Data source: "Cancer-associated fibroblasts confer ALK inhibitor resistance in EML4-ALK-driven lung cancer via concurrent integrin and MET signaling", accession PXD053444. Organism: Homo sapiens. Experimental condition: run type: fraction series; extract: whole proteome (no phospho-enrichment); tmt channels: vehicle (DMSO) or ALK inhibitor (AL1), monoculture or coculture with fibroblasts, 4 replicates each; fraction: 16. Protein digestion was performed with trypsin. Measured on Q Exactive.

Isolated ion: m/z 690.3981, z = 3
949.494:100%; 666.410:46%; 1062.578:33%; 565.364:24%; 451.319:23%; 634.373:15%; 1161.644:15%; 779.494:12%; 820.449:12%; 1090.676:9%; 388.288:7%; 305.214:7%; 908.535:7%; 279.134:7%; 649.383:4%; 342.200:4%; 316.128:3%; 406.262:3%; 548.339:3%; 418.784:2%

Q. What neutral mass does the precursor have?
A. 2068.172 Da [(m/z − 1.00728) × 3].

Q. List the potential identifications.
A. (+304.21)-TLDWEIVELTNK(+304.21)
Estimated confidence: 99%

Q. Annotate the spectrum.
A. 949.494 b5, 666.410 y3, 1062.578 b6, 565.364 y2, 451.319 y1, 634.373 b3, 1161.644 b7, 779.494 y4, 820.449 b4, 305.214 tag ion, 908.535 y5, 649.383 y3-NH3, 342.200 int EIV, 316.128 int WE, 406.262 b1, 548.339 y2-NH3